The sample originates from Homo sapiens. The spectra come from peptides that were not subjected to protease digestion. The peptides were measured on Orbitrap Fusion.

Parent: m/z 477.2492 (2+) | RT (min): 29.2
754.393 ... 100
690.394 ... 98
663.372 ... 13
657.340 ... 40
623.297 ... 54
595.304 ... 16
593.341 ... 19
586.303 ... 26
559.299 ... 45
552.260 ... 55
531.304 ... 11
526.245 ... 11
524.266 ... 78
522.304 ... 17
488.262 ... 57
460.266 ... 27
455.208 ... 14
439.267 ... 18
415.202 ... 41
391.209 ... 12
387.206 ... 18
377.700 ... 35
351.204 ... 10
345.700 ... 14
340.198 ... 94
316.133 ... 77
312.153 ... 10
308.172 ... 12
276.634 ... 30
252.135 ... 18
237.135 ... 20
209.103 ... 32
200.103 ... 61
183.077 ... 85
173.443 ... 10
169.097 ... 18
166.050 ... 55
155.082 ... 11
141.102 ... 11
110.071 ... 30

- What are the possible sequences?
  * AQPAM(ox)VHAL	0.99

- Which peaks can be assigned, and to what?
  110.071	immonium H
183.077	b2-NH3
200.103	b2
308.172	int(VHA)
316.133	int(PAM(ox))
340.198	y3
345.700	y7-CH4SO²⁺
377.700	y7²⁺
415.202	int(PAM(ox)V)
439.267	y4
455.208	int(AM(ox)VH)
522.304	y5-CH4SO
552.260	int(PAM(ox)VH)
586.303	y5
593.341	y6-CH4SO
623.297	int(PAM(ox)VHA)
657.340	y6
690.394	y7-CH4SO
754.393	y7

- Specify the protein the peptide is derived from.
  Bcl-2-related ovarian killer protein (BOK, Q9UMX3), residues 141 to 149.